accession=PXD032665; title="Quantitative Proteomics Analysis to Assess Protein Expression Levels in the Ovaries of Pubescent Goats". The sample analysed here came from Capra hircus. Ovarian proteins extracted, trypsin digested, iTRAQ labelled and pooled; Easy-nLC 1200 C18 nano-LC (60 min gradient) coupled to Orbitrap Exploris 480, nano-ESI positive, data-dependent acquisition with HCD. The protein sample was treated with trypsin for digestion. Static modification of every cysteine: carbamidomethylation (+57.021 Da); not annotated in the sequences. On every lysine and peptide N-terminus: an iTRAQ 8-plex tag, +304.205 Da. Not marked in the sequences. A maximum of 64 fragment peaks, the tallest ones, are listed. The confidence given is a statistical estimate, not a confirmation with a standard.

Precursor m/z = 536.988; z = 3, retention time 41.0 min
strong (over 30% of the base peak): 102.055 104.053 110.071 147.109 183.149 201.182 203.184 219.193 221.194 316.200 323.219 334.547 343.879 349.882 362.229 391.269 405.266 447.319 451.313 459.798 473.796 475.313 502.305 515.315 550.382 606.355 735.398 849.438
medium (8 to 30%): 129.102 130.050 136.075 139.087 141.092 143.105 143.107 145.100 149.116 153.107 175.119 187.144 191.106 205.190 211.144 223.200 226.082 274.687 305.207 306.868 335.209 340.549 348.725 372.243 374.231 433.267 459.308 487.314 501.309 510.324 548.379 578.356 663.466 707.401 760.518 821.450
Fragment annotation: y1 (451.313), y2 (550.382), y3 (663.466), y4 (760.518), y6++ (502.305), b1 (362.229), b2 (475.313), b3 (606.355), b4 (735.398), b5 (849.438), a2 (447.319), a3 (578.356), a4 (707.401), imm E (102.055), imm M (104.053)
Best match: GIMENPIVK (confidence 0.99)
Formula: C58[13C]14H125N17[15N]2O19S | Share of listed intensity explained: 36% | Bonds covered: 8 of 8 | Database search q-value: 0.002